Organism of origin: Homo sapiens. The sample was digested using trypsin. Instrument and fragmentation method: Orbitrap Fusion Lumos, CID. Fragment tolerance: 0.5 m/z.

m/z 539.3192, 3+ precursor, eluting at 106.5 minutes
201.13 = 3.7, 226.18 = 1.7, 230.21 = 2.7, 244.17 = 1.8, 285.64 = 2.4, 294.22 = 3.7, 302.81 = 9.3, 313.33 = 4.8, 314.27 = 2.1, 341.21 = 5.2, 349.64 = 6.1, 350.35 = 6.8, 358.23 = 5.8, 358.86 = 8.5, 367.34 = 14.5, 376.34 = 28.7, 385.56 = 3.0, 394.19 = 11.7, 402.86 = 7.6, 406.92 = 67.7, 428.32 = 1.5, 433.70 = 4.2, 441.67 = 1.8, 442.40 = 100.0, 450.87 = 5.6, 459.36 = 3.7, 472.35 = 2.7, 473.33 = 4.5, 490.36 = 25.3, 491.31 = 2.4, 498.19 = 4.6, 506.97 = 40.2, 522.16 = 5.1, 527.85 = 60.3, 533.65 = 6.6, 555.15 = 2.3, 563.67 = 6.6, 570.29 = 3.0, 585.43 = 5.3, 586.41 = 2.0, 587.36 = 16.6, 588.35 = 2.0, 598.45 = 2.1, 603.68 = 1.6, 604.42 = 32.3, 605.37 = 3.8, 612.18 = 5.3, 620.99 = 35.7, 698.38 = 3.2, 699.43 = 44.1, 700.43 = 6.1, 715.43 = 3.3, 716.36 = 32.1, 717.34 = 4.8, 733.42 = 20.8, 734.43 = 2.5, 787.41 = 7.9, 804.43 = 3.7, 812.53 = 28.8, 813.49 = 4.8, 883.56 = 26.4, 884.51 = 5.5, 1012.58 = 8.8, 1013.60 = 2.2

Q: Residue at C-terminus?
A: K = lysine.

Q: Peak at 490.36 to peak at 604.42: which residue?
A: The two peaks differ by 114.06; this matches asparagine (N), residue mass 114.04.

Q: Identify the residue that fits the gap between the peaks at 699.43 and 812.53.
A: gap=113.10; residue=leucine or isoleucine (L/I); residue mass=113.08

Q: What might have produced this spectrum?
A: (tmt)-ELLNLAENNK(tmt), probability 99%

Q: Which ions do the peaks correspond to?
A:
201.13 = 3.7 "none", 226.18 = 1.7 "none", 230.21 = 2.7 "none", 244.17 = 1.8 "none", 285.64 = 2.4 "none", 294.22 = 3.7 "none", 302.81 = 9.3 "y3^2", 313.33 = 4.8 "none", 314.27 = 2.1 "none", 341.21 = 5.2 "none", 349.64 = 6.1 "none", 350.35 = 6.8 "none", 358.23 = 5.8 "none", 358.86 = 8.5 "none", 367.34 = 14.5 "y4^2", 376.34 = 28.7 "y1", 385.56 = 3.0 "none", 394.19 = 11.7 "y5-17^2 or y5-18^2", 402.86 = 7.6 "y5^2", 406.92 = 67.7 "b5^2", 428.32 = 1.5 "none", 433.70 = 4.2 "none", 441.67 = 1.8 "none", 442.40 = 100.0 "b6^2", 450.87 = 5.6 "none", 459.36 = 3.7 "y6^2", 472.35 = 2.7 "none", 473.33 = 4.5 "y2-17", 490.36 = 25.3 "y2", 491.31 = 2.4 "y2 iso1", 498.19 = 4.6 "none", 506.97 = 40.2 "b7^2", 522.16 = 5.1 "none", 527.85 = 60.3 "none", 533.65 = 6.6 "none", 555.15 = 2.3 "none", 563.67 = 6.6 "none", 570.29 = 3.0 "none", 585.43 = 5.3 "b3", 586.41 = 2.0 "none", 587.36 = 16.6 "y3-17", 588.35 = 2.0 "y3-17 iso1", 598.45 = 2.1 "none", 603.68 = 1.6 "none", 604.42 = 32.3 "y3", 605.37 = 3.8 "y3 iso1", 612.18 = 5.3 "none", 620.99 = 35.7 "b9^2", 698.38 = 3.2 "none", 699.43 = 44.1 "b4", 700.43 = 6.1 "b4 iso1", 715.43 = 3.3 "y4-18", 716.36 = 32.1 "y4-17", 717.34 = 4.8 "y4-17 iso1", 733.42 = 20.8 "y4", 734.43 = 2.5 "y4 iso1", 787.41 = 7.9 "y5-17", 804.43 = 3.7 "y5", 812.53 = 28.8 "b5", 813.49 = 4.8 "b5 iso1", 883.56 = 26.4 "b6", 884.51 = 5.5 "b6 iso1", 1012.58 = 8.8 "b7", 1013.60 = 2.2 "none"

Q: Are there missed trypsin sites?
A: Zero missed sites.

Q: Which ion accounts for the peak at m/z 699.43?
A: The peak at m/z 699.43 is b4: the first 4 residues (ELLN), charge 1+.

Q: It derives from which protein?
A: Deoxyribonuclease TATDN1 (TATDN1, Q6P1N9), residues 95 to 104.

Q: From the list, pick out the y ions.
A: y1, y2, y3, y4, y5 and y6.